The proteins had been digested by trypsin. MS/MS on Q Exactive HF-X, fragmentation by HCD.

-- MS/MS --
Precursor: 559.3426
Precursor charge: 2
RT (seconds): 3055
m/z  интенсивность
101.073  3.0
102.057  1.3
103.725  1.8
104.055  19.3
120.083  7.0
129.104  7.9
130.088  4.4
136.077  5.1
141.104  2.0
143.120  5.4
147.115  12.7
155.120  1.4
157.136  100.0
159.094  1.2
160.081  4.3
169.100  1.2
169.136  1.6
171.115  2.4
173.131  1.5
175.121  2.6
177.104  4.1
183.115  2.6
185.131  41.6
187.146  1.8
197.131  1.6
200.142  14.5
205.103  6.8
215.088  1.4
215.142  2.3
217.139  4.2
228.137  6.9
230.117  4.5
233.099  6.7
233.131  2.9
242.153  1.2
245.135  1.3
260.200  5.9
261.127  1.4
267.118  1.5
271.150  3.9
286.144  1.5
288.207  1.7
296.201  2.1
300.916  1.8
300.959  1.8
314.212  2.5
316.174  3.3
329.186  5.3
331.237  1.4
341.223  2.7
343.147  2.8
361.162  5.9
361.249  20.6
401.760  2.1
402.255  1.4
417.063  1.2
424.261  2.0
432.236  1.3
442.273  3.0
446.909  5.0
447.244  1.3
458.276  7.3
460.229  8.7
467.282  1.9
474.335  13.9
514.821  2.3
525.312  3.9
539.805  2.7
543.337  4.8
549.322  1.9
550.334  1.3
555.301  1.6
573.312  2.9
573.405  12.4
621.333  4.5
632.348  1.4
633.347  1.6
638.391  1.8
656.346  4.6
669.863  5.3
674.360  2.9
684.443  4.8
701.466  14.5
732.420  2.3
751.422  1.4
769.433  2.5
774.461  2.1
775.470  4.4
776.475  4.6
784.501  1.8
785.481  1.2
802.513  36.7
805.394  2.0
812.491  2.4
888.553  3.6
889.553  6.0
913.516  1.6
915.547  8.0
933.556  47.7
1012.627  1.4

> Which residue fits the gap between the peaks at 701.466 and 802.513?
A gap of 101.047 fits threonine (T), residue mass 101.048.

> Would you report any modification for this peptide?
None.

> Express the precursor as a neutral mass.
1116.671 Da, the result of (m/z minus 1.00728) times 2.

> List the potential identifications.
AIMTQVITLK, 99%

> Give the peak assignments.
- 101.073: Q immonium
- 104.055: M immonium
- 129.104: y1-H2O
- 130.088: y1-NH3
- 147.115: y1
- 157.136: a2
- 185.131: b2
- 187.146: int IT-CO
- 197.131: int IT-H2O
- 200.142: int QV-CO
- 205.103: int MT-CO
- 215.088: int MT-H2O
- 215.142: int IT
- 217.139: int IM-CO
- 228.137: int QV
- 230.117: int TQ
- 233.099: int MT
- 245.135: int IM
- 260.200: y2
- 296.201: int VIT-H2O
- 314.212: int VIT
- 316.174: b3
- 329.186: int TQV
- 341.223: int QVI
- 361.249: y3
- 401.760: y7(2+)
- 442.273: int TQVI
- 458.276: y8-H2O(2+)
- 460.229: int MTQV
- 467.282: y8(2+)
- 474.335: y4
- 514.821: y9-H2O(2+)
- 550.334: parent-H2O(2+)
- 573.405: y5
- 684.443: y6-NH3
- 701.466: y6
- 784.501: y7-H2O
- 785.481: y7-NH3
- 802.513: y7
- 915.547: y8-H2O
- 933.556: y8

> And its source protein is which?
Coenzyme A biosynthesis bifunctional protein CoaBC (coaBC, A0ABS7V543, Leuconostoc gelidum), residues 388 to 397 (shared; other genes: 1).

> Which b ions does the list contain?
b2 and b3.